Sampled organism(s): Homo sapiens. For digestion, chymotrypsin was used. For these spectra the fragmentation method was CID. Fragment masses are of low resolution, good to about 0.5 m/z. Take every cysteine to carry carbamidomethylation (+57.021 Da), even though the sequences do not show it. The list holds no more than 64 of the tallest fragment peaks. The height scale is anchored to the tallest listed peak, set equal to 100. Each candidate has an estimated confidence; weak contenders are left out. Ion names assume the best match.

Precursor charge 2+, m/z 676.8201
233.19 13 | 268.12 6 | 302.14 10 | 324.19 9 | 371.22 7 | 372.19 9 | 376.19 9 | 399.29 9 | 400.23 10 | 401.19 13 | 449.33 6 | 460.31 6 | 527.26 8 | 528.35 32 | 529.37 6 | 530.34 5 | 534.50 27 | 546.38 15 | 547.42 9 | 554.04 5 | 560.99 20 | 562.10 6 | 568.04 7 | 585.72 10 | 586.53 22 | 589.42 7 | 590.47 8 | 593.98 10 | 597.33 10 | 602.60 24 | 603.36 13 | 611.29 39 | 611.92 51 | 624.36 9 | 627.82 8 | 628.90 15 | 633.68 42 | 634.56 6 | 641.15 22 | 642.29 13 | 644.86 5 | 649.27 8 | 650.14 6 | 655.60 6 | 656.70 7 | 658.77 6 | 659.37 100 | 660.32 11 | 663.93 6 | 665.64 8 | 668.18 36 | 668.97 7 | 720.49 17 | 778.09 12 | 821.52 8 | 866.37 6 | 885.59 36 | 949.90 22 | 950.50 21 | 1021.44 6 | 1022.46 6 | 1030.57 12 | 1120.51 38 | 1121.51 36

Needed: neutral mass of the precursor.
Using (m/z − 1.00728) × 2, the mass is 1351.626 Da.

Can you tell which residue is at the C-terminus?
Leucine or isoleucine, L/I.

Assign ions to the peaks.
y2+ at 233.19; y4+ at 460.31; b9++ at 560.99; y5+ at 589.42; b10++ at 611.29; b5+ at 649.27; parent-H2O++ at 668.18; b8+ at 1021.44; b9+ at 1120.51

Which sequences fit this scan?
NYQNEDEKVTL
Posterior probability: 95%
Other contenders: none found

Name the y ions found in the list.
y2, y4 and y5.

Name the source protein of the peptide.
Puromycin-sensitive aminopeptidase-like protein (NPEPPSL1, A6NEC2), residues 121 to 131 (other genes whose proteins hold it: 1).